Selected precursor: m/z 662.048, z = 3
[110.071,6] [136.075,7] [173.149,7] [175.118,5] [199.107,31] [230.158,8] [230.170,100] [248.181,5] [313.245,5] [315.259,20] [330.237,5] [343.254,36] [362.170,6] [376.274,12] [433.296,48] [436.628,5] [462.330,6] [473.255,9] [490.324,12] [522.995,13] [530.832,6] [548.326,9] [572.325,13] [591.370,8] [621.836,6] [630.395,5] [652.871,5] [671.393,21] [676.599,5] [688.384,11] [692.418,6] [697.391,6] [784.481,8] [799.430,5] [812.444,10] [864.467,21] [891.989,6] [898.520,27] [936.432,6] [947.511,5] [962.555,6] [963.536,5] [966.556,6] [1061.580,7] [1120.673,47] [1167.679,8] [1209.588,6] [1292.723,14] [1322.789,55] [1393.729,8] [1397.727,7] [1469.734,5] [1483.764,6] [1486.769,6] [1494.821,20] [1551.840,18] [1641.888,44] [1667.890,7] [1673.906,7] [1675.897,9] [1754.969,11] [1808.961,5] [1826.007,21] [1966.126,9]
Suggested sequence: [+229.1629]-IFTTGDTNK[+229.1629]DGK[+229.1629]
Confidence: secure
Formula: C79[13C]12H149N18[15N]3O27; Share of listed intensity explained: 52%; Precursor neutral mass: 1983.122 Da; Residues the ladder does not order: G5-D6, T7-K9
Interpreted peaks:
  376.274 y1
  433.296 y2
  548.326 y3
  1120.673 y6
  1292.723 y8
  697.391 y9^2
  1494.821 y10
  1641.888 y11
  343.254 b1
  490.324 b2
  591.370 b3
  692.418 b4
  864.467 b6
  1551.840 b10
  688.384 y9-18^2
  812.444 y11-18^2
  947.511 b7-18
  315.259 a1
  462.330 a2
  230.170 whole tag

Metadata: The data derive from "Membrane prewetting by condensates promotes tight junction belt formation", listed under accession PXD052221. organism=Canis lupus familiaris. Experimental condition: strain: MDCK-II. Cleaved with trypsin. Instrument used: Orbitrap Fusion Lumos.